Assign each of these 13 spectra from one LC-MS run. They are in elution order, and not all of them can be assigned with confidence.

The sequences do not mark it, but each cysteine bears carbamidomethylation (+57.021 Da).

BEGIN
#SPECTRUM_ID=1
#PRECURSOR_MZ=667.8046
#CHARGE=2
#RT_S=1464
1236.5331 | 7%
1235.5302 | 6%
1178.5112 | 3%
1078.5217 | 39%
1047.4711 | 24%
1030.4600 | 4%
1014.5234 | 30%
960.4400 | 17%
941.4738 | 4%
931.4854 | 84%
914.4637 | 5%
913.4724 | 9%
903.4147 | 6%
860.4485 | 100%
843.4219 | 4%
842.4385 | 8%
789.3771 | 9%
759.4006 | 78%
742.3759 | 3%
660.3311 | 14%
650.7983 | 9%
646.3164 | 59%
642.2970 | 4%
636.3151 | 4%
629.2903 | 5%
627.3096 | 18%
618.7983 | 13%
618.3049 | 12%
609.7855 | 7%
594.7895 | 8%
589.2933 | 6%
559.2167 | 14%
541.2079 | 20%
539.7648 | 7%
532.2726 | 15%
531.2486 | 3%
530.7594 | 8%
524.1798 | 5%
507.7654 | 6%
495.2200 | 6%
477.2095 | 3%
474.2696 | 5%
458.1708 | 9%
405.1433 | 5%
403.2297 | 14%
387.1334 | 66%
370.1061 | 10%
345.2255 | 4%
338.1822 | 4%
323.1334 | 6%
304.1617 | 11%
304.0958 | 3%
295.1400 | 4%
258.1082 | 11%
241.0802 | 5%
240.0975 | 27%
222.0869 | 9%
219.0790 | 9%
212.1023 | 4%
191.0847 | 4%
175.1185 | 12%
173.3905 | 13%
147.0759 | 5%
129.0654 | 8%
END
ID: VGMSGNEADQ[+0.9840]VAR - fairly high
Monoisotopic mass: 1333.5932 Da
Bonds covered: 11 of 12
Source protein: Putative peptidase (FEAC_01050, A0A0D8FXW7)
Residues: 278-290
Identified fragments:
ion	m/z
y1	175.1185
y3	345.2255
y4	474.2696
y5	589.2933
y6	660.3311
y7	789.3771
y8	903.4147
y9	960.4400
y10	1047.4711
y11	1178.5112
y12	1235.5302
y12 isotope	1236.5331

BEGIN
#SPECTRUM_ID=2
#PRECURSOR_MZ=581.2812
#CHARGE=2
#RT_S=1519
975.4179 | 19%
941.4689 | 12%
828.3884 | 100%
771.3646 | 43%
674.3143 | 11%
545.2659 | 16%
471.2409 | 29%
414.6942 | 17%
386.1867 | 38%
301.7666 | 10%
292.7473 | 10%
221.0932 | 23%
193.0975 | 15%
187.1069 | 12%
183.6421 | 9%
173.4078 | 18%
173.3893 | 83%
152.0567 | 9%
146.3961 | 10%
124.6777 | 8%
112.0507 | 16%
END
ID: GYIGPQ[+0.9840]GQ[+0.9840]SPR - high
Monoisotopic mass: 1160.5462 Da
Bonds covered: 5 of 10
Source protein: Proline--tRNA ligase (proS, A0A0D8FWE4)
Residues: 325-335
Identified fragments:
ion	m/z
a2	193.0975
b2	221.0932
y7++	386.1867
y8++	414.6942
y9++	471.2409
y5	545.2659
b7	674.3143
y7	771.3646
y8	828.3884
y9	941.4689

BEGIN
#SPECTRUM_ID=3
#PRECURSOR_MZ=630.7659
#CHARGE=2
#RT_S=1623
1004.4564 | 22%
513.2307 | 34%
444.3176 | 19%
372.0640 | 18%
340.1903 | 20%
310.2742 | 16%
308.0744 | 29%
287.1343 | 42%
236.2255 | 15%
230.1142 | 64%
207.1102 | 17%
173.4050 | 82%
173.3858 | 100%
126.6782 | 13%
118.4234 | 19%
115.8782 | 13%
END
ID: M[+15.9949]CPIETPEGPN - fairly high
Monoisotopic mass: 1259.5162 Da
Bonds covered: 4 of 10
Source protein: DNA-directed RNA polymerase subunit beta (rpoB, A0A0D8FWV3)
Residues: 448-458
Cleavage: one end was not made by the enzyme
Identified fragments:
ion	m/z
y2	230.1142
y3	287.1343
b2	308.0744
y5	513.2307

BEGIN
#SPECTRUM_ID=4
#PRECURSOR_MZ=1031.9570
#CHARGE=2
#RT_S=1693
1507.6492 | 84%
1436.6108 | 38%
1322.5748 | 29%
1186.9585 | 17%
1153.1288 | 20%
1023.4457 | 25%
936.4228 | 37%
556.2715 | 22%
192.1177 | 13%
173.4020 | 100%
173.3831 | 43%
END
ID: AAGGEAVANGDDVSSW[+15.9949]EGAQR - very low
Identified fragments:
ion	m/z
b7	556.2715
y8	936.4228
parent-NH3++	1023.4457
y12	1322.5748
y13	1436.6108
y14	1507.6492

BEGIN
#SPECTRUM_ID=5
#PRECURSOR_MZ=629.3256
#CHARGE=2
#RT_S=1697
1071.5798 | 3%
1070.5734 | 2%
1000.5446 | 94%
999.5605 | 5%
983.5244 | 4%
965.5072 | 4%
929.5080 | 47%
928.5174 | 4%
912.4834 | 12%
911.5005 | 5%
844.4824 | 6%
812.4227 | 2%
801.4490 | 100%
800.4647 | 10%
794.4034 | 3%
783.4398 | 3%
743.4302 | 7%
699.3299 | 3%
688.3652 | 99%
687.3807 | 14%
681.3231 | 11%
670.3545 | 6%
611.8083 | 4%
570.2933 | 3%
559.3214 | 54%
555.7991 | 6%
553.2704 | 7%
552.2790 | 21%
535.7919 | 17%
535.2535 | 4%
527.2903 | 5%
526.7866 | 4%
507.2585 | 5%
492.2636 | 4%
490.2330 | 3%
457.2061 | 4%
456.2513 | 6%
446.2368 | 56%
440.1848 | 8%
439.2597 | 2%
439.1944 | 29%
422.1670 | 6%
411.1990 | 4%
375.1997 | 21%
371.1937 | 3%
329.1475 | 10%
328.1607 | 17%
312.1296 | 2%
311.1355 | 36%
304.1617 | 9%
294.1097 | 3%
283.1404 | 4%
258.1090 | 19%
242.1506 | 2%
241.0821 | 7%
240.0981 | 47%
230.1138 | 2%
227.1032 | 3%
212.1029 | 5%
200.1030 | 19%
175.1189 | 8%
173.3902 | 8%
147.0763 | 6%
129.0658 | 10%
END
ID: EQAQLQ[+0.9840]IAAER - high
Monoisotopic mass: 1256.6361 Da
Bonds covered: 9 of 10
Source protein: ATP synthase subunit b (atpF, A0A0D8FWR0)
Residues: 116-126
Identified fragments:
ion	m/z
y1	175.1189
internal-QA	200.1030
a2	230.1138
b2-H2O	240.0981
b2-NH3	241.0821
internal-QL	242.1506
b2	258.1090
y2	304.1617
b3-H2O	311.1355
internal-QAQ	328.1607
b3	329.1475
internal-QLQ[+0.9840]	371.1937
y3	375.1997
b4-H2O	439.1944
y4	446.2368
y8-H2O++	456.2513
b4	457.2061
y9-NH3++	492.2636
b5-H2O	552.2790
y10-H2O++	555.7991
y5	559.3214
b5	570.2933
y6-H2O	670.3545
b6-H2O	681.3231
y6	688.3652
b6	699.3299
y7-H2O	783.4398
b7-H2O	794.4034
y7	801.4490
b7	812.4227
y8-H2O	911.5005
y8-NH3	912.4834
y8	929.5080
y9-NH3	983.5244
y9	1000.5446

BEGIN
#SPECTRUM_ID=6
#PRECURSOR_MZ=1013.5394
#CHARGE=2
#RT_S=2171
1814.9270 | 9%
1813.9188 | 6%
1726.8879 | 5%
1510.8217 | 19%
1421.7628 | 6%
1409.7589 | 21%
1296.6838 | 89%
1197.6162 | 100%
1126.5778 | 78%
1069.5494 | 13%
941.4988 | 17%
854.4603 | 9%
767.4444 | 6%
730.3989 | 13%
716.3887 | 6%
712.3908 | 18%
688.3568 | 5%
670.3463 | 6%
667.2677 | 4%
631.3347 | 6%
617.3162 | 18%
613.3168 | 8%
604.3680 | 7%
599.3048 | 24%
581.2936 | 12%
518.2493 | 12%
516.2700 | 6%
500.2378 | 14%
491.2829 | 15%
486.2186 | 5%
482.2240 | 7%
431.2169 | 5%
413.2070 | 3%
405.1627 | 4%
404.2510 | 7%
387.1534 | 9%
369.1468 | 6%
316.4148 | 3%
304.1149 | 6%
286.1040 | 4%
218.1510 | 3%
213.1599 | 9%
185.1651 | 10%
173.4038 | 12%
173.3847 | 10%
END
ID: IVSN[+0.9840]TTIVAGQSSYLSSVAK - fairly high
Monoisotopic mass: 2025.0630 Da
Bonds covered: 14 of 19
Source protein: Leucine-binding protein domain-containing protein (FEAC_21700, A0A0D8FSZ8)
Residues: 218-237
Identified fragments:
ion	m/z
a2	185.1651
b2	213.1599
y2	218.1510
internal-SN[+0.9840]T-H2O	286.1040
internal-SN[+0.9840]T	304.1149
y4	404.2510
internal-SN[+0.9840]TT	405.1627
internal-N[+0.9840]TTI	431.2169
y5	491.2829
b5	516.2700
y12++	599.3048
y6	604.3680
b6	617.3162
b7-H2O	712.3908
b7	730.3989
y8	854.4603
y9	941.4988
y10	1069.5494
y11	1126.5778
y12	1197.6162
y13	1296.6838
y14	1409.7589
y15	1510.8217
y17	1726.8879
y18	1813.9188
y18 isotope	1814.9270

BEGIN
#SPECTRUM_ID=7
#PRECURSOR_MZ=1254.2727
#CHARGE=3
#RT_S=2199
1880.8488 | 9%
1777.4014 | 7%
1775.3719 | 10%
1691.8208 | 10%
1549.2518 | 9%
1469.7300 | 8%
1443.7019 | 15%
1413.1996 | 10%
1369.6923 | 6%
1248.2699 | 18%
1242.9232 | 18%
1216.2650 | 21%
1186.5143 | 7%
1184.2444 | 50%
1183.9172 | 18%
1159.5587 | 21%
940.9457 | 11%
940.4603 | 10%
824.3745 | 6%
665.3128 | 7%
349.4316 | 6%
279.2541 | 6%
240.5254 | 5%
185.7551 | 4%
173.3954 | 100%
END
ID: NPPAGSYHLGTIAMANTGKPHSN[+0.9840]GSQFFIVSGTSGEK - low
Identified fragments:
ion	m/z
y7	665.3128
b8	824.3745
y18++	940.4603
b23++	1159.5587
y35+++	1183.9172
y35+++ isotope	1184.2444
y36+++	1216.2650
parent-H2O+++	1248.2699
y14	1443.7019
y35++	1775.3719

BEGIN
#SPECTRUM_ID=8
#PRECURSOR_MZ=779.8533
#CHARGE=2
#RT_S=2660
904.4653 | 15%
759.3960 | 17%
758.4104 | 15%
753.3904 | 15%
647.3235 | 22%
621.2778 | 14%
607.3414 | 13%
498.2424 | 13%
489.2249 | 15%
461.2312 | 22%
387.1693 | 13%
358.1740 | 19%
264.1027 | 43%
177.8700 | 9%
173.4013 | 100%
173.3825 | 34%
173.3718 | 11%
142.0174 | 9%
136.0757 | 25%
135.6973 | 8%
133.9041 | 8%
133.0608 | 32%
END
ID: WAEFLYQSGGGVMN - fairly high
Monoisotopic mass: 1557.6922 Da
Bonds covered: 5 of 13
Source protein: Multiple sugar-binding protein (msmE, A0A0D8FU92)
Residues: 171-184
Cleavage: one end was not made by the enzyme
Identified fragments:
ion	m/z
y1	133.0608
imm(Y)	136.0757
y2	264.1027
b3	387.1693
y7	621.2778
b5	647.3235

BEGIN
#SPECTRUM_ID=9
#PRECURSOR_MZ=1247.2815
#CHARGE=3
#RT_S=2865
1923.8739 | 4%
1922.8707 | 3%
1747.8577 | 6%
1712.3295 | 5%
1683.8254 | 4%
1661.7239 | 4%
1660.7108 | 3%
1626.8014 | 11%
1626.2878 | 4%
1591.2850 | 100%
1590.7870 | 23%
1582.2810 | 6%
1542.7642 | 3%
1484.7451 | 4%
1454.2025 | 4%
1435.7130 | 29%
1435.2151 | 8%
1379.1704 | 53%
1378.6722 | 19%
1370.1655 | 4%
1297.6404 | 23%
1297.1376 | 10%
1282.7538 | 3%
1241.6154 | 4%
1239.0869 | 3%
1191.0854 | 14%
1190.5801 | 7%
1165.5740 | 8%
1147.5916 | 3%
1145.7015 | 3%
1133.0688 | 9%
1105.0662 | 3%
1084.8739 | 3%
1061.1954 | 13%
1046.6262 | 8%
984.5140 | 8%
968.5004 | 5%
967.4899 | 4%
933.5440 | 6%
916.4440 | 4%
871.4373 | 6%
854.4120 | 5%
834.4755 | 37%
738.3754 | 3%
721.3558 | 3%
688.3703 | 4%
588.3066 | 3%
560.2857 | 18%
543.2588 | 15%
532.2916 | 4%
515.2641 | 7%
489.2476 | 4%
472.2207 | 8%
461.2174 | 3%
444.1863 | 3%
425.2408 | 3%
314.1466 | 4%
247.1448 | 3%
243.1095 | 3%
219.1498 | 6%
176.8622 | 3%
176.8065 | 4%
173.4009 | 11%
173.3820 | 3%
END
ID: FVAGNAPDVIYVNN[+0.9840]GGESSTFMADHVLVPLNSYIK - medium
Identified fragments:
ion	m/z
a2	219.1498
internal-AGN	243.1095
b2	247.1448
internal-AGNA	314.1466
internal-PDVI	425.2408
b5-NH3	472.2207
b5	489.2476
a6	532.2916
b6-NH3	543.2588
b6	560.2857
internal-PDVIY	588.3066
internal-PLNSYI	688.3703
y7	834.4755
b9-NH3	854.4120
b9	871.4373
y8	933.5440
b10-NH3	967.4899
b10	984.5140
y9	1046.6262
y21++	1133.0688
y10	1145.7015
b11	1147.5916
y22++	1190.5801
y22++ isotope	1191.0854
y23-NH3++	1239.0869
parent-NH3+++	1241.6154
y11	1282.7538
y24++	1297.1376
y24++ isotope	1297.6404
y25-NH3++	1370.1655
y25++	1378.6722
y25++ isotope	1379.1704
y26++	1435.2151
y27++	1484.7451
y29-NH3++	1582.2810
y29++	1590.7870

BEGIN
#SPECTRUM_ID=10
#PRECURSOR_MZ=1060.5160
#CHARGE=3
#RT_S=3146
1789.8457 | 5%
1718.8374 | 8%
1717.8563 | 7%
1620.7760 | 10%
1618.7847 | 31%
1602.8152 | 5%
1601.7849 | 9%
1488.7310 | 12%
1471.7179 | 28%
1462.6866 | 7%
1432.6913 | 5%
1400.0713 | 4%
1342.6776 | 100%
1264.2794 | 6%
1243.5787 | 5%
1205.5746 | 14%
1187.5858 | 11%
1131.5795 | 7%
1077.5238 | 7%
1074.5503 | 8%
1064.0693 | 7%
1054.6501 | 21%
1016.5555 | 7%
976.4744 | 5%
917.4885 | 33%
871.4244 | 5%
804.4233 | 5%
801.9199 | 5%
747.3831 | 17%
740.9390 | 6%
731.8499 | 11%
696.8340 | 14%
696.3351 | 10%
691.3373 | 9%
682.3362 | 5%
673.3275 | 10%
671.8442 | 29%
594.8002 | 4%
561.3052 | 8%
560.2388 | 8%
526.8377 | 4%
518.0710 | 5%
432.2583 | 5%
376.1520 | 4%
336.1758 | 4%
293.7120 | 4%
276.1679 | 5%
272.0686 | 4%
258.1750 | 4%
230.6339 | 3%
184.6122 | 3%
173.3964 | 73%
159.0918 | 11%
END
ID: M[+15.9949]VETTILDGTQWAVFEPNDVGLWEGVTR - high
Monoisotopic mass: 3178.5281 Da
Bonds covered: 17 of 27
Source protein: Phage tail sheath protein (FEAC_28460, A0A0D8FR14)
Residues: 424-451
Cleavage: one end was not made by the enzyme
Identified fragments:
ion	m/z
imm(W)	159.0918
y2	276.1679
b3	376.1520
y4	432.2583
b5-H2O	560.2388
y5	561.3052
y12++	671.8442
b6-H2O	673.3275
b6	691.3373
y6	747.3831
b7	804.4233
y8	917.4885
b9	976.4744
y9	1016.5555
b10	1077.5238
y10	1131.5795
b11	1205.5746
y12	1342.6776
b13	1462.6866
y13	1471.7179
y14-NH3	1601.7849
y14	1618.7847
y15	1717.8563

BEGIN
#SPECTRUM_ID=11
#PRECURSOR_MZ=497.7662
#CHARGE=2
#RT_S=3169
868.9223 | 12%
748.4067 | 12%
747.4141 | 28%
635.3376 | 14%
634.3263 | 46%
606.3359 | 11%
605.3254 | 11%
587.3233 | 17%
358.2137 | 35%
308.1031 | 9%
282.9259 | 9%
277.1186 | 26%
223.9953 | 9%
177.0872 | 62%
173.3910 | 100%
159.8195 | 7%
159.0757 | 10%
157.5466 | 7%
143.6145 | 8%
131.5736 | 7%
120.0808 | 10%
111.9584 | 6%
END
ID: FELPFLASA - high
Monoisotopic mass: 993.5171 Da
Bonds covered: 5 of 8
Source protein: Putative oxidoreductase (FEAC_05060, A0A0D8FWX2)
Residues: 46-54
Cleavage: one end was not made by the enzyme
Identified fragments:
ion	m/z
imm(F)	120.0808
y2-H2O	159.0757
y2	177.0872
b2	277.1186
internal-LPF	358.2137
y6-H2O	587.3233
y6	605.3254
b5	634.3263
b6	747.4141

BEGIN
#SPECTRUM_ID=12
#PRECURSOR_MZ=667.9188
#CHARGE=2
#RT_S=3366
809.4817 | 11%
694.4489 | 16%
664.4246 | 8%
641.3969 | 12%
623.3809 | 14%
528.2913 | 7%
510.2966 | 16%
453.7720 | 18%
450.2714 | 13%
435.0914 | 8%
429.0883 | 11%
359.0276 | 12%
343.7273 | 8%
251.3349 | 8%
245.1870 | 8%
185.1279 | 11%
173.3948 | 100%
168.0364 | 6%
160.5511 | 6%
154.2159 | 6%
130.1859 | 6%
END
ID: AIIETIPAPLAIL - fairly high
Monoisotopic mass: 1333.8221 Da
Bonds covered: 4 of 12
Source protein: Large ribosomal subunit assembly factor BipA (typA, A0A0D8FY38)
Residues: 189-201
Cleavage: one end was not made by the enzyme
Identified fragments:
ion	m/z
b2	185.1279
y2	245.1870
internal-PAPLA	450.2714
b5-H2O	510.2966
b6-H2O	623.3809
b6	641.3969
y7	694.4489
b8	809.4817

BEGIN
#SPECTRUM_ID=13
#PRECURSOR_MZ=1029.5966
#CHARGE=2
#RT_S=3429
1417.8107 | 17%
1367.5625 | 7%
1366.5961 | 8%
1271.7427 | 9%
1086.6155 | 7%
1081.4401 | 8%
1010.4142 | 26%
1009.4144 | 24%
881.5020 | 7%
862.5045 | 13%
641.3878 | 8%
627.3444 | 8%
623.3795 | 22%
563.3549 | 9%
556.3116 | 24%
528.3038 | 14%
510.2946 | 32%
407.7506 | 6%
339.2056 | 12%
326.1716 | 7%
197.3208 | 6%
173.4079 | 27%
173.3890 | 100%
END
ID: AIIETIPAPLAILDAPLQAQ - low
Identified fragments:
ion	m/z
internal-PLQ	339.2056
b5-H2O	510.2946
b5	528.3038
y5	556.3116
internal-PAPLAI	563.3549
b6-H2O	623.3795
y6	627.3444
b6	641.3878
y14	1417.8107

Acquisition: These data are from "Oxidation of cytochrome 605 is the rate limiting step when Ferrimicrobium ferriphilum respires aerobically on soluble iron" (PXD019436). The sample under study is from Ferrimicrobium acidiphilum DSM 19497. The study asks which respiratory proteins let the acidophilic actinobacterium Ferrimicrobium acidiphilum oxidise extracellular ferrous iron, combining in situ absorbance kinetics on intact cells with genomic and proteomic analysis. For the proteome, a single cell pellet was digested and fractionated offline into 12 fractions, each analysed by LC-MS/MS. Conditions of this sample: run type: fraction series; strain: DSM 19497; material: cells; fraction: basic reverse phase fraction 02. Digest: trypsin. Instrument = Orbitrap Fusion; fragmentation = HCD.